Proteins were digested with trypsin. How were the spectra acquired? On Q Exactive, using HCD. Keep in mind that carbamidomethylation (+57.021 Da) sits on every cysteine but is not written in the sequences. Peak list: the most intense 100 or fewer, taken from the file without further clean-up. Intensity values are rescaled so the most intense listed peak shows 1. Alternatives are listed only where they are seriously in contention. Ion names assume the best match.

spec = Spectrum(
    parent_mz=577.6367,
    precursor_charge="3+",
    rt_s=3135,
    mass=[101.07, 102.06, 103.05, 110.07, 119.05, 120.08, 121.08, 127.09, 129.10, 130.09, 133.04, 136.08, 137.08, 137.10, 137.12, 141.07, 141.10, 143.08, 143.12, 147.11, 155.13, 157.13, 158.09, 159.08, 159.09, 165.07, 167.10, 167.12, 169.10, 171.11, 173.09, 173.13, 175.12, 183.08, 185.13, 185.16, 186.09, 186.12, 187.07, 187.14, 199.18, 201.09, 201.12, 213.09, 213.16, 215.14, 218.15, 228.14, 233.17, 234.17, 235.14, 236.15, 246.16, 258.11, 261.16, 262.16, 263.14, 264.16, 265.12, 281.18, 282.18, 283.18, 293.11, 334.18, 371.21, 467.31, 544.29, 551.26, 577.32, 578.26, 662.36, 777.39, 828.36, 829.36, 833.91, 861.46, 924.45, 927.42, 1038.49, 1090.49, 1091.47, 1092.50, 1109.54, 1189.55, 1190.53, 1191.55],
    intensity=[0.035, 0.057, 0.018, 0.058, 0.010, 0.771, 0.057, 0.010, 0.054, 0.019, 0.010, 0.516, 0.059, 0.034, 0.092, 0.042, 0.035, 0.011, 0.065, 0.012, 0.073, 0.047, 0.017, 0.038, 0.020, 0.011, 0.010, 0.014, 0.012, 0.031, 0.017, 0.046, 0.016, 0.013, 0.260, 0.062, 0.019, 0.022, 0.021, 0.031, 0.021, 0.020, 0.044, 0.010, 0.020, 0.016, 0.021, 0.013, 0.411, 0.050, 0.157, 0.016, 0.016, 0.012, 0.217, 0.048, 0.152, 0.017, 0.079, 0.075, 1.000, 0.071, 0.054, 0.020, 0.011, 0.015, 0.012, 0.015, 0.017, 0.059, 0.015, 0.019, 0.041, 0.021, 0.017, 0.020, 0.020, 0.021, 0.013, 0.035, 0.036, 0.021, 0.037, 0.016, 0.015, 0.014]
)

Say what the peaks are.
185.13 y_1; 282.18 y_2; 662.36 y_5; 777.39 y_6; 924.45 y_7; 1038.49 y_8; 1109.54 y_9; 261.16 b_2; 167.12 y_1-H2O; 233.17 a_2; 143.12 int VA-CO; 158.09 int AN-CO; 171.11 int VA; 185.16 int LV-CO; 186.09 int AN; 213.09 int DP; 213.16 int LV; 235.14 int VY-CO; 263.14 int VY; 334.18 int YVA; 102.06 imm E; 120.08 imm F; 136.08 imm Y; 121.08 imm F M+1; 137.08 imm Y M+1; 234.17 a_2 M+1; 236.15 int VY-CO M+1; 262.16 b_2 M+1; 283.18 y_2 M+1

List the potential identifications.
1. FLVYVANFDEK[Label:13C(6)15N(2)]DPR[Label:13C(6)15N(4)]: 99%